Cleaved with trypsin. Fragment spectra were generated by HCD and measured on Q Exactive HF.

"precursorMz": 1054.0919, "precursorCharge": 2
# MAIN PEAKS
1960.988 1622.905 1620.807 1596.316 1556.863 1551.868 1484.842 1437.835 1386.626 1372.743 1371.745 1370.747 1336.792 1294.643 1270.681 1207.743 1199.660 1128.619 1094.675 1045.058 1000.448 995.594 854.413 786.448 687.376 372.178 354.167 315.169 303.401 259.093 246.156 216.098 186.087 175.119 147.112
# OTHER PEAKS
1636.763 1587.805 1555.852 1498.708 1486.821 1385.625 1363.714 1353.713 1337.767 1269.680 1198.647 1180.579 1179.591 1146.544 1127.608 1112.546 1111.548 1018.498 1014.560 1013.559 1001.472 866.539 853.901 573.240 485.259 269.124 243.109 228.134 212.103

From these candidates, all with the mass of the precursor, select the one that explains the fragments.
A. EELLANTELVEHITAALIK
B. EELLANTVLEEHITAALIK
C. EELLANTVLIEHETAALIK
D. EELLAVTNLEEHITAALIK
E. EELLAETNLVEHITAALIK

(A)
The b and y ion matches total 12 for A, 10 for B, 8 for C, 8 for D and 10 for E.

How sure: firm
Assigned peaks: y1 at 147.112, y8 at 866.539, y9 at 995.594, y10 at 1094.675, y11 at 1207.743, y12 at 1336.792, y13 at 1437.835, y14 at 1551.868, y15 at 1622.905, b2 at 259.093, b3 at 372.178, b4 at 485.259, b3-H2O at 354.167